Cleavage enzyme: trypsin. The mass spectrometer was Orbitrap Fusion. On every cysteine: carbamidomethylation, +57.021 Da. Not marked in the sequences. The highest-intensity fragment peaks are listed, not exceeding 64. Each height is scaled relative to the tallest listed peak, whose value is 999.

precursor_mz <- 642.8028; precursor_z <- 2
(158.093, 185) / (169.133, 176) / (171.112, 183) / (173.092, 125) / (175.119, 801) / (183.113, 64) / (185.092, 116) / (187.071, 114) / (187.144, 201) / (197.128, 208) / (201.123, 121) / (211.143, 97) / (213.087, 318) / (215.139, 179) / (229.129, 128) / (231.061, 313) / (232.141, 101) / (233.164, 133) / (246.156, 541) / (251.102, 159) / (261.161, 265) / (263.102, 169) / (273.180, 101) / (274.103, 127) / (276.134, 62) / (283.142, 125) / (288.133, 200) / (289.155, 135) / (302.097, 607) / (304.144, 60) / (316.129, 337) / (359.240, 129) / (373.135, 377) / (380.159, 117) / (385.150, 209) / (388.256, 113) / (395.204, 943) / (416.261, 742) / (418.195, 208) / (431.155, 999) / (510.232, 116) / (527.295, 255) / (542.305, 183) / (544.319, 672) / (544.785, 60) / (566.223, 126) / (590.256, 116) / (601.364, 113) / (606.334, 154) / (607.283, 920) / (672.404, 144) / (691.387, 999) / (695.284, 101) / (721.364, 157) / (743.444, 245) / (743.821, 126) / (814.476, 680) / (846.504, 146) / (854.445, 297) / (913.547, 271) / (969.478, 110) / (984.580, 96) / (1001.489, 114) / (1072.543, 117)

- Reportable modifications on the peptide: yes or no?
  Yes, list cyclisation to pyroglutamate on the N-terminus.

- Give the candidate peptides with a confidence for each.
  (pyro)-QGFDYFQGIAR
Estimated confidence: very high, 99%
Not ruled out: none

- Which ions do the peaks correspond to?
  {"b4": 431.155, "y6": 691.387, "y1": 175.119, "y4": 416.261, "y5": 544.319, "y2": 246.156, "b3": 316.129, "y7": 854.445, "y5-NH3": 527.295, "a3": 288.133, "y1-NH3": 158.093, "y3": 359.240, "y2-NH3": 229.129, "y8": 969.478}

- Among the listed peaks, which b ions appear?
  b3 and b4.

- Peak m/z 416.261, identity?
  The peak at m/z 416.261 is y4: the last 4 residues (GIAR), charge 1+.

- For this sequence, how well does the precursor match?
  Referenced to the computed m/z of 642.8040, the error is -1.9 ppm.

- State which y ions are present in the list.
  y1, y2, y3, y4, y5, y6, y7 and y8.